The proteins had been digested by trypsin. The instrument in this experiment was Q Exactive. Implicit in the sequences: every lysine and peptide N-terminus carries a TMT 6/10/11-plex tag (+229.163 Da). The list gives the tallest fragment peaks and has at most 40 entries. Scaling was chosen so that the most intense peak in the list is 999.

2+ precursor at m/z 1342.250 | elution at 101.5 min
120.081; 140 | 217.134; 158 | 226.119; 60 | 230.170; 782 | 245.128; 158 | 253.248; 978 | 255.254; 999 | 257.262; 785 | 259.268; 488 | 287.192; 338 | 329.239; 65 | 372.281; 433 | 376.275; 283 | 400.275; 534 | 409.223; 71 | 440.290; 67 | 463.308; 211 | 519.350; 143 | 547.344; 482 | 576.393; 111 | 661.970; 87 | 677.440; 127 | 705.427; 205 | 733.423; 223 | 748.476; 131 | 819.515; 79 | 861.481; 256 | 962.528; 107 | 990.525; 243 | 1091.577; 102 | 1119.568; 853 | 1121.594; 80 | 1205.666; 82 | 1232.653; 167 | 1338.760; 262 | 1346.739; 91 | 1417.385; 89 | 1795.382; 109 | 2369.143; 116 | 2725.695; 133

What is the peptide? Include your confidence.
GIFWQEEIIPFFQAATLSK (prob. 99%)

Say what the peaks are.
376.275 (y1 +K), 463.308 (y2 +S), 576.393 (y3 +L), 677.440 (y4 +T), 748.476 (y5 +A), 819.515 (y6 +A), 1338.760 (y10), 287.192 (b1 +G), 400.275 (b2 +I), 547.344 (b3 +F), 733.423 (b4 +W), 861.481 (b5 +Q), 990.525 (b6 +E), 1119.568 (b7 +E), 1232.653 (b8 +I), 372.281 (a2), 519.350 (a3), 705.427 (a4), 962.528 (a6), 1091.577 (a7), 217.134 (int PF-CO), 245.128 (int PF), 120.081 (imm(F)), 230.170 (cleaved tag)

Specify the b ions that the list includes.
b1, b2, b3, b4, b5, b6, b7 and b8.

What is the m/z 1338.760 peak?
m/z 1338.760 is labelled y10, which refers to the last 10 residues (PFFQAATLSK), charge 1+.